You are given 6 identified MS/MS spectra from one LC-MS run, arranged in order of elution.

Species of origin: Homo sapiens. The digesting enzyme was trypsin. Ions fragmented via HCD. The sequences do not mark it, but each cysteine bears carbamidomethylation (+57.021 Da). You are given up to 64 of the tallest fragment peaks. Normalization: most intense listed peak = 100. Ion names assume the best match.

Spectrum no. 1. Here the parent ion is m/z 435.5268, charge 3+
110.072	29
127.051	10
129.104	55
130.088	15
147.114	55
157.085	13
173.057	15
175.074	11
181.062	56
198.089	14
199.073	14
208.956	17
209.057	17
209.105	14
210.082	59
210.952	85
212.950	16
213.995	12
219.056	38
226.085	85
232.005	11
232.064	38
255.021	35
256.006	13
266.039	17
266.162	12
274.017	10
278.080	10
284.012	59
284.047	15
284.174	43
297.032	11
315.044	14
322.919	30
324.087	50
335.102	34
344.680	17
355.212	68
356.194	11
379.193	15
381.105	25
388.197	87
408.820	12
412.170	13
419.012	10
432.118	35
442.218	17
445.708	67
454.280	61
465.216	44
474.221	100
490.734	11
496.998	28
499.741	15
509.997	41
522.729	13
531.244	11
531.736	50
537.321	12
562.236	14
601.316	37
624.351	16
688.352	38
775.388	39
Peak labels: [(147.114, "y1"), (284.174, "y2"), (355.212, "y3"), (454.280, "y4"), (601.316, "y5"), (688.352, "y6"), (344.680, "y6²⁺"), (775.388, "y7"), (388.197, "y7²⁺"), (445.708, "y8²⁺"), (474.221, "y9²⁺"), (531.244, "y10²⁺"), (129.104, "y1-H2O"), (130.088, "y1-NH3"), (266.162, "y2-H2O"), (537.321, "y5-CH4SO"), (624.351, "y6-CH4SO"), (356.194, "y7-CH4SO²⁺"), (379.193, "y7-H2O²⁺"), (442.218, "y9-CH4SO²⁺"), (465.216, "y9-H2O²⁺"), (522.729, "y10-NH3²⁺"), (226.085, "b2-H2O"), (173.057, "int(GD)"), (175.074, "int(SS)"), (209.105, "int(AH)"), (110.072, "imm. H")]
Peptide matches:
#1 ENNGDSSM(ox)VAHK	firm
Modified residues: oxidation on M8
Formula: C50H81N17O22S
Calculated monoisotopic mass: 1303.5463 Da
From protein: Protein phosphatase 1E (PPM1E, Q8WY54)
Location: 456-467

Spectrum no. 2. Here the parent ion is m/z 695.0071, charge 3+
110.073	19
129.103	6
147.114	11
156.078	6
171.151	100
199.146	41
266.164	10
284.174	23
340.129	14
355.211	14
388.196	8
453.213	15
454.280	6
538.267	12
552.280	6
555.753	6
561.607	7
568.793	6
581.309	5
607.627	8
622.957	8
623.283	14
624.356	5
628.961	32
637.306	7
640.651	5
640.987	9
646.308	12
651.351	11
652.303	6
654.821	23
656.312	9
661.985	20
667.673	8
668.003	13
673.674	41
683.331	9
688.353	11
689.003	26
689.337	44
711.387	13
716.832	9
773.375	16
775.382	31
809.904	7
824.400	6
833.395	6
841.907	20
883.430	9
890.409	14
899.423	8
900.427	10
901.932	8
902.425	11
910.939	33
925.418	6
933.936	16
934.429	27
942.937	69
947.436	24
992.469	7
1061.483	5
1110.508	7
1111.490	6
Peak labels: [(147.114, "y1"), (284.174, "y2"), (355.211, "y3"), (454.280, "y4"), (688.353, "y6"), (775.382, "y7"), (388.196, "y7²⁺"), (890.409, "y8"), (947.436, "y9"), (1061.483, "y10"), (716.832, "y13²⁺"), (773.375, "y14²⁺"), (841.907, "y15²⁺"), (899.423, "y16²⁺"), (942.937, "y17²⁺"), (628.961, "y17³⁺"), (992.469, "y18²⁺"), (661.985, "y18³⁺"), (199.146, "b2"), (538.267, "b5"), (651.351, "b6"), (568.793, "b10²⁺"), (654.821, "b12²⁺"), (900.427, "b17²⁺"), (129.103, "y1-H2O"), (266.164, "y2-H2O"), (624.356, "y6-CH4SO"), (711.387, "y7-CH4SO"), (883.430, "y9-CH4SO"), (809.904, "y15-CH4SO²⁺"), (833.395, "y15-NH3²⁺"), (910.939, "y17-CH4SO²⁺"), (933.936, "y17-H2O²⁺"), (934.429, "y17-NH3²⁺"), (646.308, "b12-NH3²⁺"), (171.151, "a2"), (673.674, "precursor-CH4SO³⁺"), (689.003, "precursor-H2O³⁺"), (689.337, "precursor-NH3³⁺"), (340.129, "int(SDH)"), (453.213, "int(SDHL)"), (110.073, "imm. H")]
Peptide matches:
#1 VVSDHLKENNGDSSM(ox)VAHK	firm
Modified residues: oxidation on M15
Formula: C85H139N27O32S
Calculated monoisotopic mass: 2081.9800 Da
From protein: Protein phosphatase 1E (PPM1E, Q8WY54)
Location: 449-467

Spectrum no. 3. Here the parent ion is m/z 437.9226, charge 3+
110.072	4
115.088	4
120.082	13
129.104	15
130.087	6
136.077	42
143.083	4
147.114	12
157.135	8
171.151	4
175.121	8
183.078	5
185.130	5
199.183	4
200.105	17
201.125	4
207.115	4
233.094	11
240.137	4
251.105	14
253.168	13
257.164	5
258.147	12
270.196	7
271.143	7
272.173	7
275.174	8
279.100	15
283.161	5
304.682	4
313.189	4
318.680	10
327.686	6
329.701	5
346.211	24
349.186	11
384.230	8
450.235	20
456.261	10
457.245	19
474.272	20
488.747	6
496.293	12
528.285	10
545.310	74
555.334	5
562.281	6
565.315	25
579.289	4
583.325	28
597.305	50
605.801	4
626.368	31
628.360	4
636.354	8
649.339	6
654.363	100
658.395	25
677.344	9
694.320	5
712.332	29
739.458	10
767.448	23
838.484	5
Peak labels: [(147.114, "y1"), (275.174, "y2"), (346.211, "y3"), (474.272, "y4"), (545.310, "y5"), (658.395, "y6"), (329.701, "y6²⁺"), (270.196, "b2"), (496.293, "b4"), (583.325, "b5"), (654.363, "b6"), (327.686, "b6²⁺"), (767.448, "b7"), (384.230, "b7²⁺"), (838.484, "b8"), (129.104, "y1-H2O"), (130.087, "y1-NH3"), (257.164, "y2-H2O"), (258.147, "y2-NH3"), (456.261, "y4-H2O"), (457.245, "y4-NH3"), (528.285, "y5-NH3"), (253.168, "b2-NH3"), (175.121, "b3-H2O²⁺"), (240.137, "b4-NH3²⁺"), (565.315, "b5-H2O"), (283.161, "b5-H2O²⁺"), (636.354, "b6-H2O"), (318.680, "b6-H2O²⁺"), (555.334, "a5"), (626.368, "a6"), (739.458, "a7"), (157.135, "int(AL-CO)"), (185.130, "int(AL)"), (200.105, "int(AQ)"), (271.143, "int(AQA)"), (313.189, "int(LAQ)")]
Peptide matches:
#1 LRPESALAQAQK	good
Modified residues: none
Formula: C56H98N18O18
Calculated monoisotopic mass: 1310.7306 Da

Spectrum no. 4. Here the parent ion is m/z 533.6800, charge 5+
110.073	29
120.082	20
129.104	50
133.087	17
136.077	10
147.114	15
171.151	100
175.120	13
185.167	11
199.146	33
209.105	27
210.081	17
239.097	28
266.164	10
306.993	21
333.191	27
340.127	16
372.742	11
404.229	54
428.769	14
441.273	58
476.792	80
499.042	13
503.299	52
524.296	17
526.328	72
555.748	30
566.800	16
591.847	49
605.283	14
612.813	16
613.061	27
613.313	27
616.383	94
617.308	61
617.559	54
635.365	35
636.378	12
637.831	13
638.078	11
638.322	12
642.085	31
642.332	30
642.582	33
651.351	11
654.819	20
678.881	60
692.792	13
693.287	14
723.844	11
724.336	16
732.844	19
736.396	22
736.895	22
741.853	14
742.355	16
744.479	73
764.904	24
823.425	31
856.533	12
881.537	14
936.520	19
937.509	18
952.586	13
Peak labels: [(175.120, "y1"), (333.191, "y3"), (404.229, "y4"), (503.299, "y5"), (616.383, "y6"), (744.479, "y7"), (372.742, "y7²⁺"), (881.537, "y8"), (441.273, "y8²⁺"), (952.586, "y9"), (476.792, "y9²⁺"), (526.328, "y10²⁺"), (591.847, "y11²⁺"), (635.365, "y12²⁺"), (678.881, "y13²⁺"), (736.396, "y14²⁺"), (764.904, "y15²⁺"), (199.146, "b2"), (651.351, "b6"), (654.819, "b12²⁺"), (741.853, "b14²⁺"), (732.844, "b14-H2O²⁺"), (171.151, "a2"), (209.105, "int(AH)"), (266.164, "int(HK)"), (340.127, "int(SDH)"), (110.073, "imm. H"), (736.895, "y14²⁺ 13C"), (742.355, "b14²⁺ 13C")]
Peptide matches:
#1 VVSDHLKENNGDSSMVAHKLVASAR	firm
Modified residues: none
Formula: C111H186N36O38S
Calculated monoisotopic mass: 2663.3449 Da
From protein: Protein phosphatase 1E (PPM1E, Q8WY54)
Location: 449-473

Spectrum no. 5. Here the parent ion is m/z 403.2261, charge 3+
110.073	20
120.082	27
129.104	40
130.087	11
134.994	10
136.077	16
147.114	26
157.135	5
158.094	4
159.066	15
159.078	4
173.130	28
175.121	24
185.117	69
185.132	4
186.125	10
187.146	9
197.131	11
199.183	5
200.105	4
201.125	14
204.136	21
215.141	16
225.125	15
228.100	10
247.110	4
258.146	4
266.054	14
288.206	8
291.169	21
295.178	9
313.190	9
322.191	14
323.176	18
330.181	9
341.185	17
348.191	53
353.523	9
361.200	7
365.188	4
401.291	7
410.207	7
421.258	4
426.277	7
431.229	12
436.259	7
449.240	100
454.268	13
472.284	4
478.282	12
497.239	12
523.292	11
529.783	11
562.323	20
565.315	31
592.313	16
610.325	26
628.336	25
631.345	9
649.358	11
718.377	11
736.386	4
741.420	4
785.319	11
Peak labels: [(147.114, "y1"), (204.136, "y2"), (291.169, "y3"), (348.191, "y4"), (449.240, "y5"), (225.125, "y5²⁺"), (562.323, "y6"), (649.358, "y7"), (736.386, "y8"), (472.284, "b5"), (129.104, "y1-H2O"), (130.087, "y1-NH3"), (186.125, "y2-H2O"), (330.181, "y4-H2O"), (431.229, "y5-H2O"), (631.345, "y7-H2O"), (718.377, "y8-H2O"), (341.185, "b4-H2O"), (454.268, "b5-H2O"), (628.336, "b7-H2O"), (741.420, "b8-H2O")]
Peptide matches:
#1 IGTSLSSLTGSGK	firm
Modified residues: none
Formula: C50H90N14O20
Calculated monoisotopic mass: 1206.6456 Da
From protein: Protein phosphatase 1E (PPM1E, Q8WY54)
Location: 700-712

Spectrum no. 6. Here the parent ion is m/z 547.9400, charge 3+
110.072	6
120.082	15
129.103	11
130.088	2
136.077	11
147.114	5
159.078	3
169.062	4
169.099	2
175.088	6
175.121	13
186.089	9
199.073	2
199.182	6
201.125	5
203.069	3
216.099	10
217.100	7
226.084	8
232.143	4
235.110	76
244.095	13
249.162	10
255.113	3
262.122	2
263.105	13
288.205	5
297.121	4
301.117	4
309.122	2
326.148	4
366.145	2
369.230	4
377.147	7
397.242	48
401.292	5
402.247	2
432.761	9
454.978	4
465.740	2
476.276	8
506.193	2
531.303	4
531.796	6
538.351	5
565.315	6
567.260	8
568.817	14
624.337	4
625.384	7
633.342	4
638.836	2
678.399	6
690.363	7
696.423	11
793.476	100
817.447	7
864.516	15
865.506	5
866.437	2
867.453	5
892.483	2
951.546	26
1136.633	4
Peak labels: [(175.121, "y1"), (288.205, "y2"), (401.292, "y3"), (538.351, "y4"), (625.384, "y5"), (696.423, "y6"), (793.476, "y7"), (397.242, "y7²⁺"), (864.516, "y8"), (432.761, "y8²⁺"), (951.546, "y9"), (476.276, "y9²⁺"), (1136.633, "y11"), (568.817, "y11²⁺"), (633.342, "y12²⁺"), (690.363, "y13²⁺"), (263.105, "b2"), (377.147, "b3"), (506.193, "b4"), (531.303, "y10-H2O²⁺"), (531.796, "y10-NH3²⁺"), (624.337, "y12-H2O²⁺"), (235.110, "a2"), (159.078, "int(SA)"), (169.099, "int(AP)"), (186.089, "int(GQ)"), (216.099, "int(QS)"), (226.084, "int(NE-H2O)"), (244.095, "int(NE)"), (262.122, "int(FN)"), (301.117, "int(NEG)"), (110.072, "imm. H"), (120.082, "imm. F")]
Peptide matches:
#1 DFNEGQSAPASHLIR	firm
Modified residues: none
Formula: C70H108N22O24
Calculated monoisotopic mass: 1640.7907 Da
From protein: Tumor protein p73 (TP73, O15350)
Location: 202-216